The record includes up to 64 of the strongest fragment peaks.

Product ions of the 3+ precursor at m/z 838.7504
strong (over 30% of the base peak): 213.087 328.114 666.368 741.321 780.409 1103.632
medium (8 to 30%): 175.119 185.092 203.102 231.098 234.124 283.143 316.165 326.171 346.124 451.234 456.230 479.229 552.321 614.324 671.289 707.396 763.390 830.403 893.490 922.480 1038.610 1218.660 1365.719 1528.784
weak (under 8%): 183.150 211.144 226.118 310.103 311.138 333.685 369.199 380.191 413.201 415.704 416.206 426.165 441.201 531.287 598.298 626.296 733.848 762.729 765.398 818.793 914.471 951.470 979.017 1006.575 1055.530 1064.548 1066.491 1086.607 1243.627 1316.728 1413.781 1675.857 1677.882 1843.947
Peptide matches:
* TEDPDLPAFYFDPLINPISH[Carbamidomethyl]R	high
Modifications: carbamidomethylation on H20
Molecular formula: C116H168N28O35
Theoretical neutral mass: 2513.2227 Da
Mass error: +2.7 ppm
Intensity explained: 75%
Bonds covered: 16 of 20
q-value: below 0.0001
Species: Homo sapiens
Fragment annotation: 175.12: y1; 183.15: internal LP-CO; 203.10: a2; 211.14: internal LP; 213.09: b2-H2O; 231.10: b2; 283.14: internal FY-CO; 311.14: internal FY; 316.17: internal PAF; 326.17: internal PDL; 328.11: b3-H2O; 333.69: y5^2; 346.12: b3; 369.20: y2; 426.17: internal YFD; 456.23: y3; 479.23: internal PAFY; 552.32: y9^2; 626.30: internal PAFYF; 666.37: y5; 671.29: b6; 741.32: internal PAFYFD; 763.39: y6-NH3; 780.41: y6; 893.49: y7; 922.48: y15^2; 979.02: y16^2; 1006.58: y8; 1086.61: y9-NH3; 1103.63: y9; 1218.66: y10; 1365.72: y11; 1528.78: y12; 1675.86: y13; 1843.95: y15

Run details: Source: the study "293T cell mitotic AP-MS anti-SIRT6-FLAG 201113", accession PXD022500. This one is from Homo sapiens. Enzyme used for proteolysis: trypsin. Instrument = Q Exactive HF; fragmentation = HCD.